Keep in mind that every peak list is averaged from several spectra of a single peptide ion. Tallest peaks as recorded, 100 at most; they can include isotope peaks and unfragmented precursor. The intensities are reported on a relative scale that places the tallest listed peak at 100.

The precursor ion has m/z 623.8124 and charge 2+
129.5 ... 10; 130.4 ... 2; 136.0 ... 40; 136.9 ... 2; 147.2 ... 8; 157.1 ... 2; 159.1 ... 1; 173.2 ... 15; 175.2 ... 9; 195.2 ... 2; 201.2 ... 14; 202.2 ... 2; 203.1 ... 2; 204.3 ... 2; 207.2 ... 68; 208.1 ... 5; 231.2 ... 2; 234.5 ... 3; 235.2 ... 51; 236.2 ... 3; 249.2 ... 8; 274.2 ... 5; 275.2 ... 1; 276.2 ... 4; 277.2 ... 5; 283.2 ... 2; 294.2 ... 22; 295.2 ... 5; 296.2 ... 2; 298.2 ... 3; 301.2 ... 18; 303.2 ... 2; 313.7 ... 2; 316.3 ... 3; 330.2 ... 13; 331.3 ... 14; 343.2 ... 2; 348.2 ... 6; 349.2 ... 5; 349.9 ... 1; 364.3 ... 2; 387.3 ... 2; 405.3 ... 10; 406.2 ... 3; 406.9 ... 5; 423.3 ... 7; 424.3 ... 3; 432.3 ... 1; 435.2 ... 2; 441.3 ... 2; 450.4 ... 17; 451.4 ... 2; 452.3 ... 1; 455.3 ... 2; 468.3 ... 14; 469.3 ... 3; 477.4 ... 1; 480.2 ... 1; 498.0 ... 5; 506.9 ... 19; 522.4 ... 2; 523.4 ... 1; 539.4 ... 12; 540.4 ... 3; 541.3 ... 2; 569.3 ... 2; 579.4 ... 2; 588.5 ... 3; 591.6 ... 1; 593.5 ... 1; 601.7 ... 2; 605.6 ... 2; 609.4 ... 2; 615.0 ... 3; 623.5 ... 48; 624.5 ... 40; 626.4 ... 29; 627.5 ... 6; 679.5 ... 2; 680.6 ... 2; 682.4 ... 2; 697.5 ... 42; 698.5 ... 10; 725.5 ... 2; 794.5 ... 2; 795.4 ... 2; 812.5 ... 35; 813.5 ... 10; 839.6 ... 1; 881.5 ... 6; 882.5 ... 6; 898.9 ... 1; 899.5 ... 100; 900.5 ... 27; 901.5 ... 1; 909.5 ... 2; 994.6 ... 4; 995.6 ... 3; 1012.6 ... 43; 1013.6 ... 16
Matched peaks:
m/z 175.2: y1
m/z 274.2: y2
m/z 331.3: y3
m/z 468.3: y4
m/z 539.4: y5
m/z 626.4: y6
m/z 697.5: y7
m/z 812.5: y8
m/z 406.9: y8(2+)
m/z 899.5: y9
m/z 1012.6: y10
m/z 506.9: y10(2+)
m/z 588.5: y11(2+)
m/z 235.2: b2
m/z 348.2: b3
m/z 435.2: b4
m/z 679.5: y7-H2O
m/z 881.5: y9-H2O
m/z 994.6: y10-H2O
m/z 330.2: b3-H2O
m/z 207.2: a2
m/z 615.0: precursor-H2O(2+)
m/z 136.0: immonium Y
m/z 469.3: y4 iso1
m/z 540.4: y5 iso1
m/z 627.5: y6 iso1
m/z 698.5: y7 iso1
m/z 813.5: y8 iso1
m/z 900.5: y9 iso1
m/z 1013.6: y10 iso1
Peptide candidates:
  AYLSDASAHGVR: 0.99
Modified residues: none
Chemical formula: C53H83N17O18
Theoretical neutral mass: 1245.6102 Da
Explained intensity: 63%
Bond coverage: 11 of 11
Stretches of unproven order: none

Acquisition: Material from Zea mays was analysed. Tandem mass spectra were obtained by HCD. Fragments were measured at unit resolution, so match them within 0.5 m/z.